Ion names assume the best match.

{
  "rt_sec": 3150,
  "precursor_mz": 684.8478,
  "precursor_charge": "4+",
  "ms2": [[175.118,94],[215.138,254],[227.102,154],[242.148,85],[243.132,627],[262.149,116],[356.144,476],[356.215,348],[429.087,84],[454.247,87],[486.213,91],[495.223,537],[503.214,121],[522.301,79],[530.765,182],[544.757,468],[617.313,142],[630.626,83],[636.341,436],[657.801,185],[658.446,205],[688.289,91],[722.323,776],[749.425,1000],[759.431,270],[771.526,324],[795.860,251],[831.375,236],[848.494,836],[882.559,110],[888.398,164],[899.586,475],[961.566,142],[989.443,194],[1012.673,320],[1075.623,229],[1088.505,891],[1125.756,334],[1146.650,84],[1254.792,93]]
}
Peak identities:
175.118 y1+ +R
262.149 y2+ +S
522.301 y4+ +FI
636.341 y5+ +N
749.425 y6+ +L
848.494 y7+ +V
961.566 y8+ +L
1075.623 y9+ +N
1146.650 y10+ +A
617.313 b6+
989.443 b9+ +QED
495.223 b9++
1088.505 b10+ +V
544.757 b10++
657.801 b12++ +PE
722.323 b13++ +E
795.860 b14++ +F
831.375 b15++ +A
888.398 b16++ +N
486.213 b5-H2O+
227.102 internal PE
242.148 internal IQ
356.144 internal PEE
503.214 internal PEEF
688.289 internal PEEFAN
Candidate sequences:
  HTGHAIQEDVPEEFANLVLNFISR - 0.99
Modified residues: none | Chemical formula: C122H186N34O38 | Calculated monoisotopic mass: 2735.3667 Da | Precursor error: -1.7 ppm | Matched intensity: 67% | Cleavages seen: 14 of 23 | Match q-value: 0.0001 | Residues the ladder does not order: H1-I6, Q7-D9, P11-E12, F21-I22

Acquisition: This sample is of Arabidopsis thaliana origin. Sample details: strain: PSB-D; material: cell suspension culture. The protease used was trypsin. Acquired on Q Exactive.